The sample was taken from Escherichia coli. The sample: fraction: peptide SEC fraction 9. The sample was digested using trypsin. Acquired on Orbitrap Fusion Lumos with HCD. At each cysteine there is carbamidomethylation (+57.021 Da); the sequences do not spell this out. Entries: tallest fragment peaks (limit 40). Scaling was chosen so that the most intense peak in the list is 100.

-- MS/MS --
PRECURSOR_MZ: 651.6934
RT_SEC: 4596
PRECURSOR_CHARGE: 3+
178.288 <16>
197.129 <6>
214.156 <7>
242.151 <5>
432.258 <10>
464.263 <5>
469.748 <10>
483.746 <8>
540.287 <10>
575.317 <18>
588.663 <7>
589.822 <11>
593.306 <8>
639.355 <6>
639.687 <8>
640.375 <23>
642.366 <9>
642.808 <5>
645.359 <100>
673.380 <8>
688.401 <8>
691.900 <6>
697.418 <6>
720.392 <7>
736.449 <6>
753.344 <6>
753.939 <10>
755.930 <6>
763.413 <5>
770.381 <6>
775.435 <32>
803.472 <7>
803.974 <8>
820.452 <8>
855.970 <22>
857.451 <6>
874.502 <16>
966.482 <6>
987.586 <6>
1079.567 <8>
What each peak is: 432.258 is y4, 483.746 is b8++, 540.287 is b9++, 575.317 is y5, 589.822 is b10++, 688.401 is y6, 775.435 is y7, 874.502 is y8, 966.482 is b8, 987.586 is y9, 1079.567 is b9
Proposed peptides:
  FSQQHQPLLVSLE(me)SLGR (40%)
  none of these (60%)